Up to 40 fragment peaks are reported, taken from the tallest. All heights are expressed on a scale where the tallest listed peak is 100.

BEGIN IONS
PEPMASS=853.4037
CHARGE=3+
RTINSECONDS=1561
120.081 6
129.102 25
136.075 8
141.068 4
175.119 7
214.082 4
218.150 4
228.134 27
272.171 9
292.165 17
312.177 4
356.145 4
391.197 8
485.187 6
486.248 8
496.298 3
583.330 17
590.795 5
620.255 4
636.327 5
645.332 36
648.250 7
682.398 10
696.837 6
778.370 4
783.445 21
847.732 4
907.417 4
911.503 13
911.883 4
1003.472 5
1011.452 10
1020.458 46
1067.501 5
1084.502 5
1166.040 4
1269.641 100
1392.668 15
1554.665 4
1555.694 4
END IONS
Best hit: LNYKPEEEYPDLSKHNN[Deamidated]HMAK
Probability: 0.60
Other contenders: LNYKPEEEYPDLSKHN[Deamidated]NHMAK (confidence 0.35)
Too few site-determining ions to place the modification firmly.
Observed mass: 2557.189 Da
Labelled peaks (best match): 218.150 y2, 486.248 y4, 1067.501 y9, 590.795 y10²⁺, 1392.668 y12, 696.837 y12²⁺, 778.370 y13²⁺, 907.417 y15²⁺, 1020.458 y17²⁺, 1084.502 y18²⁺, 1166.040 y19²⁺, 228.134 b2, 391.197 b3, 1003.472 b8, 129.102 y1-H2O, 1011.452 y17-H2O²⁺, 847.732 prec-NH3³⁺, 356.145 int. PEE, 485.187 int. PEEE, 648.250 int. PEEEY, 136.075 imm. Y

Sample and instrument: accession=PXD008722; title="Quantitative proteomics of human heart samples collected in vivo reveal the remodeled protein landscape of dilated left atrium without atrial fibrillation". Sampled organism(s): Homo sapiens. Conditions of this sample: material: right atrium biopsy; clinical group: mitral valve regurgitation; fraction: 4. Protease: trypsin. Instrument and fragmentation method: Q Exactive, HCD.